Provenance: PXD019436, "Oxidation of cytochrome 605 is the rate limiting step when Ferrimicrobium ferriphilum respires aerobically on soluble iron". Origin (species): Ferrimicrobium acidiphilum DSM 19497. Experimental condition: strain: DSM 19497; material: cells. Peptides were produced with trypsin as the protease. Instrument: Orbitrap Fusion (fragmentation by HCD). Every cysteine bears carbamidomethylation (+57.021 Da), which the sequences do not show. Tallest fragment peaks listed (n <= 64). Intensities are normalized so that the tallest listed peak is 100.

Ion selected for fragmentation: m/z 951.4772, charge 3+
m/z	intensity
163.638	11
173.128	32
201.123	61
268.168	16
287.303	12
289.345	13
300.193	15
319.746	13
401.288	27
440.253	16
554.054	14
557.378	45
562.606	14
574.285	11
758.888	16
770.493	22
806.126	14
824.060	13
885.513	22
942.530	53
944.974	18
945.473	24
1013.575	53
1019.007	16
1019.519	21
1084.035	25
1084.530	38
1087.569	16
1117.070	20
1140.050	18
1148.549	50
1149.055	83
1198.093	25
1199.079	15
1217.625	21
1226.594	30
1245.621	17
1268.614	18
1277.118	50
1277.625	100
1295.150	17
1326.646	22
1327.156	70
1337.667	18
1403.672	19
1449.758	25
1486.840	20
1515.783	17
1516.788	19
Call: TVVTGVEMFN(+0.98)KELGEGM(+15.99)AGDNVGVLLR
Confidence in the match: 95%
Mods: deamidation on N10 and oxidation on M17
Molecular formula: C122H202N32O42S2
Monoisotopic mass: 2851.4096 Da
Explained intensity: 71%
Bonds covered: 14 of 26
Protein's organism: Ferrimicrobium acidiphilum
Neutral mass: 2851.410 Da
Peak identities: a2 (173.128), b2 (201.123), b3 (300.193), y3 (401.288), b5-18 (440.253), y5 (557.378), y15^2 (758.888), y7 (770.493), y8 (885.513), y9 (942.530), y18^2 (944.974), precursor-18^3 (945.473), y10 (1013.575), y20^2 (1084.035), y20^2+i (1084.530), y21-17^2 (1140.050), b22^2 (1148.549), b22^2+i (1149.055), y22^2 (1198.093), y12 (1217.625), b24^2 (1226.594), y24-17^2 (1268.614), y24^2 (1277.118), y24^2+i (1277.625), y25^2 (1326.646), y14 (1403.672), b13 (1449.758), y15 (1516.788)